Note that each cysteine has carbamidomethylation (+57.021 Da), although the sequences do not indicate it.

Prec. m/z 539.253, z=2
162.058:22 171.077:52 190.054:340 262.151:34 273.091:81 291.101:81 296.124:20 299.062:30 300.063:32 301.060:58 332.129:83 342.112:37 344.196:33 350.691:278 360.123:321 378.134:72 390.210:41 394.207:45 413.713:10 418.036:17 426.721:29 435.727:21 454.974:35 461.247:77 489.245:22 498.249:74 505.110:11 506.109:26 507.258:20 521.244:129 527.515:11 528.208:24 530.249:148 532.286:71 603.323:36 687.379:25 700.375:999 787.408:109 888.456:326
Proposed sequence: [Acetyl]-M[Oxidation]TSPAAAQSR
Confidence: very strong, 99%
Modified residues: acetylation on the N-terminus and oxidation on M1; Formula: C42H72N14O17S; Calculated monoisotopic mass: 1076.4921 Da; Intensity explained: 81%; Bonds covered: 8 of 9; Order not shown by the fragments: S9-R10
What each peak is: y7 (700.375); b1 (190.054); y9 (888.456); b3-H2O (360.123); y7^2+ (350.691); prec-H2O^2+ (530.249); y8 (787.408); b2 (291.101); b2-H2O (273.091); y4 (461.247); b3 (378.134); y5 (532.286); y8^2+ (394.207); y3 (390.210); y6 (603.323); y2 (262.151); b5-H2O (528.208); a1 (162.058); y9-H2O^2+ (435.727); prec-CH4SO^2+ (507.258)

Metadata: Organism(s): Homo sapiens. Digestion protease: trypsin. Ion dissociation was performed by HCD.